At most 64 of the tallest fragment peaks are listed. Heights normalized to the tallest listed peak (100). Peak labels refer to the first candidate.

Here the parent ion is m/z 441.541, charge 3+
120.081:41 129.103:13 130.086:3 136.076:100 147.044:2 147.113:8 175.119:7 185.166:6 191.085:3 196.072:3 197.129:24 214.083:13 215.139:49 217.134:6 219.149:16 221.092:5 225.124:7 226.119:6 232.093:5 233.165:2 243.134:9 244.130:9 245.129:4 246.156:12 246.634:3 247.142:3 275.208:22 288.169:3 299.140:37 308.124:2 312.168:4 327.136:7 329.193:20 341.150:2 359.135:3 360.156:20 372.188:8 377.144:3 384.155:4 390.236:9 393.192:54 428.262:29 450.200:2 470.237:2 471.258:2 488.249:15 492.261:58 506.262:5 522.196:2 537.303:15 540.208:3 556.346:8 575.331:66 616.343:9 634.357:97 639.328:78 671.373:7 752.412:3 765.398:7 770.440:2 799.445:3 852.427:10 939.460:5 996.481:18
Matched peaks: [(147.113, "y1"), (275.208, "y2"), (390.236, "y3"), (537.303, "y4"), (634.357, "y5"), (765.398, "y6"), (852.427, "y7"), (939.460, "y8"), (470.237, "y8^2+"), (996.481, "y9"), (327.136, "b2"), (384.155, "b3"), (129.103, "y1-18"), (130.086, "y1-17"), (616.343, "y5-18"), (540.208, "b5-18"), (299.140, "a2"), (214.083, "internal-GSS-18"), (232.093, "internal-GSS"), (308.124, "internal-YGS"), (360.156, "internal-PFD"), (488.249, "internal-PFDK"), (120.081, "imm. F"), (136.076, "imm. Y")]
Top candidate: YYGSSMPFDKK [0.99]
PTMs: none | Formula: C61H87N13O18S | Bond coverage: 9 of 10 | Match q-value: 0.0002 | From protein: Lysosomal Pro-X carboxypeptidase (LOC113501510, A0A7E5WDH8) | Taxon: Trichoplusia ni | Measured neutral mass: 1321.601 Da

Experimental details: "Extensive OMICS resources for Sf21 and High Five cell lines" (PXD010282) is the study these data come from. Species listed for the study: Spodoptera frugiperda and Trichoplusia ni. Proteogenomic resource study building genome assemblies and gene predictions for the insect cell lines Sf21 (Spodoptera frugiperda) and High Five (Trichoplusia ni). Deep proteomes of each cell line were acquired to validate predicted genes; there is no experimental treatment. Sample conditions: strain: High Five; material: cells; extract: tryptic peptides, high pH reversed-phase prefractionated; method: MaxQuant Andromeda peak list, HCD FTMS. Peptides were produced with trypsin as the protease. Where isotope peaks gave a fragment's charge, it was converted to its singly charged m/z.